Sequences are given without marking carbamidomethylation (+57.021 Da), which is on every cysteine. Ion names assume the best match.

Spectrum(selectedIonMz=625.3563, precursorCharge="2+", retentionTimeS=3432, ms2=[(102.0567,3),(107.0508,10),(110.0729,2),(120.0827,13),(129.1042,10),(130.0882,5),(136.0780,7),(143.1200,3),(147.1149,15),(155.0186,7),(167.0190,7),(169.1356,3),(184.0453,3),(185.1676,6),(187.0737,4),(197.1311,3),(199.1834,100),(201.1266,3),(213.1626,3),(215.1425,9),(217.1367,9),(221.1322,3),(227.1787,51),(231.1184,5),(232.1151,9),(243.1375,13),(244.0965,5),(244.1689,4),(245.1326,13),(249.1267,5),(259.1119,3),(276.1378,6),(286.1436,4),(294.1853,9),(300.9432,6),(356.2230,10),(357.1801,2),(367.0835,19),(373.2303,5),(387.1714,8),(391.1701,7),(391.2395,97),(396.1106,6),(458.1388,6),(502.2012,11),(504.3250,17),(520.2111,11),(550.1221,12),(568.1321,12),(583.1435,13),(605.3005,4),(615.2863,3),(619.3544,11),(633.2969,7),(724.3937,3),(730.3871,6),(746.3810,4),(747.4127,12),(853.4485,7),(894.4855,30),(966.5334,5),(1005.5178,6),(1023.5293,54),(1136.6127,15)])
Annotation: 147.1149 y1 | 294.1853 y2 | 391.2395 y3 | 504.3250 y4 | 619.3544 y5 | 747.4127 y6 | 894.4855 y7 | 1023.5293 y8 | 1136.6127 y9 | 227.1787 b2 | 356.2230 b3 | 746.3810 b6 | 129.1042 y1-H2O | 130.0882 y1-NH3 | 373.2303 y3-H2O | 730.3871 y6-NH3 | 1005.5178 y8-H2O | 199.1834 a2 | 215.1425 internal-LE-CO | 217.1367 internal-PF-CO | 243.1375 internal-LE | 244.0965 internal-QD | 245.1326 internal-PF | 276.1378 internal-FQ | 357.1801 internal-QDI | 520.2111 internal-EFQD | 102.0567 immonium E | 120.0827 immonium F
Match: ILEFQDIPFK [99%]
Precursor error: +18.1 ppm | Share of listed intensity explained: 71% | Protein: Glycosyl transferase family 1 (CKN69_01955, A0A2R7ZYX0) | Location: 260-269 | Neutral mass: 1248.698 Da | Order not fixed by the main ion series: none

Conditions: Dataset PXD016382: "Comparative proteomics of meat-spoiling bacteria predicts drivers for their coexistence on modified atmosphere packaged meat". Sample details: material: bacterial cells; medium: meat simulation medium; time: exponential growth phase. The proteins were cleaved with trypsin. The mass spectrometer used was Q Exactive HF-X, with HCD as the fragmentation method.